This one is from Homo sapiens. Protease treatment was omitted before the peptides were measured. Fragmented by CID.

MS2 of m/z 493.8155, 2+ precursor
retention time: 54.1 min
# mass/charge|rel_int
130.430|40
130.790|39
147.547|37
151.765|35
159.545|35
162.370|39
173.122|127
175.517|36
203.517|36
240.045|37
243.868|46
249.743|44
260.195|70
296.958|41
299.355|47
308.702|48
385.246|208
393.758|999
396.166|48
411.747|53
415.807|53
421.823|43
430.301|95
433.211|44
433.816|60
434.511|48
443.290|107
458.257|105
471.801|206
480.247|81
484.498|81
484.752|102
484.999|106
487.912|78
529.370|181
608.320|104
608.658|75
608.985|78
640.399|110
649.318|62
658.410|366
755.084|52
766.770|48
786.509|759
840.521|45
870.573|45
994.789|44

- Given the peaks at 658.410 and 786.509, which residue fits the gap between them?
  The peaks are 128.099 apart, matching lysine (K) with residue mass 128.095.

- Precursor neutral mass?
  Take the m/z, subtract 1.00728, multiply what remains by 2, and you get 985.616 Da.

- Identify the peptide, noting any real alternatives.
  TVKEVGLLK
Estimated confidence: firm, 99%
Competing matches: none

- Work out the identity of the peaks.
  393.758 (y7^2); 786.509 (y7); 658.410 (y6); 385.246 (y7-17^2); 529.370 (y5); 640.399 (y6-18); 443.290 (y8^2); 458.257 (b4); 430.301 (y4); 260.195 (y2); 840.521 (b8)

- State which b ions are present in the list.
  b4 and b8.